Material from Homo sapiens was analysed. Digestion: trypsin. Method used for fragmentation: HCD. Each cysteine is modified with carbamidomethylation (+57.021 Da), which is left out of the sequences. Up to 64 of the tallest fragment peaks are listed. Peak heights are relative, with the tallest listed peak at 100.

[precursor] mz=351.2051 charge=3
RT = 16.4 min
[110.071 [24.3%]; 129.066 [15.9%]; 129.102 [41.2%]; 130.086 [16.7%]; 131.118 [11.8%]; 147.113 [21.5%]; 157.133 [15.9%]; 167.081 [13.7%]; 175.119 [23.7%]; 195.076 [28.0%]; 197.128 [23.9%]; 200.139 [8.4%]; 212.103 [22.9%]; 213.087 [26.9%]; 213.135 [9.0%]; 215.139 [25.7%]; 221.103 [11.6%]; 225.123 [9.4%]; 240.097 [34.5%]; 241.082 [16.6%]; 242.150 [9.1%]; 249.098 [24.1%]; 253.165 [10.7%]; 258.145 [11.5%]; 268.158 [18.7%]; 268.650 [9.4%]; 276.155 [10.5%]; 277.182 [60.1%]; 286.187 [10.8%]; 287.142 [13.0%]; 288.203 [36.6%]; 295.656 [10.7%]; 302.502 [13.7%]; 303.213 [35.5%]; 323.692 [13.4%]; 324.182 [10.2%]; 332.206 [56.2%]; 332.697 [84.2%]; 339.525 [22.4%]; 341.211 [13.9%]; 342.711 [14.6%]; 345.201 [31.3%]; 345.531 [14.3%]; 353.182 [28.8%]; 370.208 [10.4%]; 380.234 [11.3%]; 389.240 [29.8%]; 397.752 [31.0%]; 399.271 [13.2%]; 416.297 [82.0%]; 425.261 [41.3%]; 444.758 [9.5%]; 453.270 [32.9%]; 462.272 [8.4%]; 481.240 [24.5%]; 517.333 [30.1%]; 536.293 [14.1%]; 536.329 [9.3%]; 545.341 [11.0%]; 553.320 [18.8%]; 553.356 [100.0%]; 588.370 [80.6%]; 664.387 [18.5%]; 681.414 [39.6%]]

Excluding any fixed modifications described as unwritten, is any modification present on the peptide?
None.

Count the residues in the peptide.
It contains 8 residues.

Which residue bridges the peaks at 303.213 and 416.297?
The gap comes to 113.084. The residue that fits is leucine or isoleucine (L/I), residue mass 113.084.

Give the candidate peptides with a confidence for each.
* QEIQHLRK - 99%

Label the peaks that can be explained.
m/z 147.113: y1
m/z 303.213: y2
m/z 416.297: y3
m/z 553.356: y4
m/z 277.182: y4++
m/z 681.414: y5
m/z 341.211: y5++
m/z 397.752: y6++
m/z 462.272: y7++
m/z 129.102: y1-H2O
m/z 130.086: y1-NH3
m/z 286.187: y2-NH3
m/z 399.271: y3-NH3
m/z 200.139: y3-NH3++
m/z 536.329: y4-NH3
m/z 664.387: y5-NH3
m/z 332.697: y5-NH3++
m/z 389.240: y6-NH3++
m/z 453.270: y7-H2O++
m/z 240.097: b2-H2O
m/z 241.082: b2-NH3
m/z 353.182: b3-H2O
m/z 481.240: b4-H2O
m/z 345.201: precursor-H2O+++
m/z 345.531: precursor-NH3+++
m/z 242.150: IQ internal
m/z 110.071: imm H

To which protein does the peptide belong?
Sarcolemmal membrane-associated protein (SLMAP, Q14BN4), residues 497 to 504.

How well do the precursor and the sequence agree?
The error is 0.0 ppm relative to the theoretical m/z of 351.2051.

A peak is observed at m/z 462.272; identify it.
The signal at m/z 462.272 is annotated y7++: the last 7 residues (EIQHLRK), charge 2+.